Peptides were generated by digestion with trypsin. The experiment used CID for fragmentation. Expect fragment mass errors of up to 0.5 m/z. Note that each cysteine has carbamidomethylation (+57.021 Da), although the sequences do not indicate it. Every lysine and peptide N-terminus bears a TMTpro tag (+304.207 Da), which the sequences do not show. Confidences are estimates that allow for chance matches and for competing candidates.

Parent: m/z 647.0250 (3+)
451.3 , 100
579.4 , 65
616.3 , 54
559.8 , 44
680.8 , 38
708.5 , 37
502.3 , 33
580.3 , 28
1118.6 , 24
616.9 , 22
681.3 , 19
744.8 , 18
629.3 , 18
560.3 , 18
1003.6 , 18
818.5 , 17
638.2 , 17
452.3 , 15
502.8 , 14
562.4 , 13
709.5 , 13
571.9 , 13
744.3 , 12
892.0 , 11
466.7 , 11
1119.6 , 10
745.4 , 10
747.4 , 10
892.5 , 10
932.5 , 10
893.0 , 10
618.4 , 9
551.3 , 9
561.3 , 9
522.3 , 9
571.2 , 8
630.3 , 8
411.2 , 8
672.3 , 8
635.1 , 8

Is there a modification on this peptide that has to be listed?
No, there is none to report.

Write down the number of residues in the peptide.
Number of residues: 12.

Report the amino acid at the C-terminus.
Lysine, symbol K.

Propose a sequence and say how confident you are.
  ALEEANADLEQK	high, 99%

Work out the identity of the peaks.
411.2 [y4++] | 451.3 [y1] | 452.3 [y1 iso1] | 466.7 [b6++] | 502.3 [b7++] | 559.8 [b8++] | 562.4 [y2-NH3] | 579.4 [y2] | 580.3 [y2 iso1] | 616.3 [b9++] | 618.4 [b3] | 680.8 [b10++] | 708.5 [y3] | 709.5 [y3 iso1] | 744.8 [b11++] | 747.4 [b4] | 818.5 [b5] | 932.5 [b6] | 1003.6 [b7] | 1118.6 [b8] | 1119.6 [b8 iso1]

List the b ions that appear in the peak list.
b3, b4, b5, b6, b7, b8, b9, b10 and b11.

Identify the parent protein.
Keratin, type I cytoskeletal 25 (KRT25, Q7Z3Z0), residues 99 to 110 (not unique: other genes encoding it, 2).

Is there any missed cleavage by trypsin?
No missed sites.

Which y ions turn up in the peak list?
y1, y2, y3 and y4.